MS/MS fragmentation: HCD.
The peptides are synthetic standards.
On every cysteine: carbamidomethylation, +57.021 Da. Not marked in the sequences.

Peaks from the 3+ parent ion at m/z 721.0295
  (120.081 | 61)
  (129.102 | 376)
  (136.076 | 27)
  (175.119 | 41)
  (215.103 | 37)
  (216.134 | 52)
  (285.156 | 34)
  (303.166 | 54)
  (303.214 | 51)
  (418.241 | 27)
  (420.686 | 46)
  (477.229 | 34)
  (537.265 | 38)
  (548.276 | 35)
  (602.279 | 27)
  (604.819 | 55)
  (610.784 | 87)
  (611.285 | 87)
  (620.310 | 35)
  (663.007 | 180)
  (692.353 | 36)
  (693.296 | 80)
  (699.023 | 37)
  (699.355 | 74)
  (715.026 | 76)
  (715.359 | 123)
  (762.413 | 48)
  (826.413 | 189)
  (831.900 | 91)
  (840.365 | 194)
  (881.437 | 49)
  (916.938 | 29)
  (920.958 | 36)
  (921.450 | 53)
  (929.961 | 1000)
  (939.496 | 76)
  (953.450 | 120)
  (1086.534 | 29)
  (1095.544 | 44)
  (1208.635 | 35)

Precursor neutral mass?
With 1.00728 as the proton mass, (m/z − 1.00728) × 3 = 2160.067 Da.

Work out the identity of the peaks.
303.21	y2
418.24	y3
693.30	y5
840.37	y6
420.69	y6^2
953.45	y7
477.23	y7^2
831.90	y13^2
881.44	y14^2
929.96	y15^2
620.31	y15^3
663.01	y16^3
303.17	b3
1095.54	b10
548.28	b10^2
1208.64	b11
604.82	b11^2
129.10	y1-H2O
920.96	y15-H2O^2
921.45	y15-NH3^2
285.16	b3-H2O
715.03	precursor-H2O^3
715.36	precursor-NH3^3
216.13	internal SK
120.08	imm. F

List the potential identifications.
SSKPVSFFTNLLFCDDRK
Assignment confidence: 99%